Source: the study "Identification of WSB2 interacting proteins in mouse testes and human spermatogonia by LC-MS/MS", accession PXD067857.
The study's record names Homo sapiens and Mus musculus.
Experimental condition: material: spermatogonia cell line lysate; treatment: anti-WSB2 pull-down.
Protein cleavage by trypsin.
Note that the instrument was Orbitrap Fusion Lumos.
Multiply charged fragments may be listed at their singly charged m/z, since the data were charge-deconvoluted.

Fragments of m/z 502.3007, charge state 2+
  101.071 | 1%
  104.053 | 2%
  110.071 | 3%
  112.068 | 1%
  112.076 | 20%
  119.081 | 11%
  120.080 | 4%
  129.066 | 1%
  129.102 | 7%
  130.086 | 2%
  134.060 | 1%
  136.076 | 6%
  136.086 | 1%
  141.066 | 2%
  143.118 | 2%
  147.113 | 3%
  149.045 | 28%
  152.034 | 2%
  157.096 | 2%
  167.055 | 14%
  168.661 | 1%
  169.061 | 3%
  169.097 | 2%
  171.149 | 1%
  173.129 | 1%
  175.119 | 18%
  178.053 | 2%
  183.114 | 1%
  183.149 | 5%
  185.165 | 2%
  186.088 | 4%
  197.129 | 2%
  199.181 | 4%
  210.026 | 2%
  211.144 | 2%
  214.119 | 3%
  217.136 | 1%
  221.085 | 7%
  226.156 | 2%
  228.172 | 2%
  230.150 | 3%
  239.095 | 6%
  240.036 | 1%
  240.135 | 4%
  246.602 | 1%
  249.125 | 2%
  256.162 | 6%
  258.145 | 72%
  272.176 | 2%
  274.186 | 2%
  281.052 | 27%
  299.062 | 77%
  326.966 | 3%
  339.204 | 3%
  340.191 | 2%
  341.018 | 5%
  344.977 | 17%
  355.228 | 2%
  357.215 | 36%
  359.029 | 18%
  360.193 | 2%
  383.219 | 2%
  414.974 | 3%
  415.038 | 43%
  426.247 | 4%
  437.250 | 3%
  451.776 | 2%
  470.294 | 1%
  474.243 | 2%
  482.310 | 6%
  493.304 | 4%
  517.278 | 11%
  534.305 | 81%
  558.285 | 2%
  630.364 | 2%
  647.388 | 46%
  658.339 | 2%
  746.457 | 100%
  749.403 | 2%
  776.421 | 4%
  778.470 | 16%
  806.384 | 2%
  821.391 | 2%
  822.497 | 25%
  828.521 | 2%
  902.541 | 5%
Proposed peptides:
- TK[Formyl]VIPYVR [90%]
PTMs: formylation on K2; Monoisotopic mass: 1002.5862 Da; Mass error: +0.6 ppm; Matched intensity: 48%; Bond coverage: 7 of 7; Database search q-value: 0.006; Measured neutral mass: 1002.587 Da; Stretches of unproven order: none
Annotated peaks:
746.457 → y6
534.305 → y4
258.145 → b2
647.388 → y5
357.215 → b3
175.119 → y1
517.278 → y4-NH3
136.076 → Y immonium
902.541 → y7
183.149 → int IP-CO
240.135 → b2-H2O
437.250 → y3
339.204 → b3-H2O
230.150 → a2
211.144 → int IP
630.364 → y5-NH3
451.776 → y7^2+
274.186 → y2
340.191 → b3-NH3
360.193 → int PYV
470.294 → b4